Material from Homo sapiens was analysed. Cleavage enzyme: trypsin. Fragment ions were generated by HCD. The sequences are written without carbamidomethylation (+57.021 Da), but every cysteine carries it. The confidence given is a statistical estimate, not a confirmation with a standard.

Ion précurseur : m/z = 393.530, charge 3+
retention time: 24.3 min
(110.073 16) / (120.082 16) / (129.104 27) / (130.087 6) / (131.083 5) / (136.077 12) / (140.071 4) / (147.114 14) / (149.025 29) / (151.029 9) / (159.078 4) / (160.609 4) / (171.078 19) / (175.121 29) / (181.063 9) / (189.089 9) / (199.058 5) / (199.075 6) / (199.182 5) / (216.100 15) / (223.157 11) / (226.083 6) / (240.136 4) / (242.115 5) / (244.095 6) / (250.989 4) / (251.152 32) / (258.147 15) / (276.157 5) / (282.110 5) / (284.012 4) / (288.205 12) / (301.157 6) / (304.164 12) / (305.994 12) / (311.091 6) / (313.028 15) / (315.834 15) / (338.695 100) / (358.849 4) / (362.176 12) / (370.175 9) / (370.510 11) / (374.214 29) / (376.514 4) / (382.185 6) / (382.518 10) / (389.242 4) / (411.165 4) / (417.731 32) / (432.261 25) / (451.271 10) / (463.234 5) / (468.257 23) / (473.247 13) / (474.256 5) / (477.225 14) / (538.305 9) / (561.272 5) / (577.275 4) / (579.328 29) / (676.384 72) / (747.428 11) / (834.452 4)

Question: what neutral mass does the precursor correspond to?
It comes to 1177.568 Da, via (m/z − 1.00728) × 3.

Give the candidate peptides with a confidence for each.
NETSAPFKER
Chance of being right: 90%

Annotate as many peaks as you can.
imm F	120.082
internal SA-CO	131.083
internal SA	159.078
internal TS-H2O	171.078
y1	175.121
internal TS	189.089
a2	216.100
b2-H2O	226.083
internal KE-H2O	240.136
b2	244.095
internal KE	258.147
y2	304.164
y5^2	338.695
y6^2	374.214
y7^2	417.731
y3	432.261
y8^2	468.257
y4	579.328
y5	676.384
y6	747.428
y7	834.452

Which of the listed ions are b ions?
b2.

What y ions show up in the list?
y1, y2, y3, y4, y5, y6, y7 and y8.

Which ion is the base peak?
m/z 338.695 = y5^2; the last 5 residues (PFKER), charge 2+.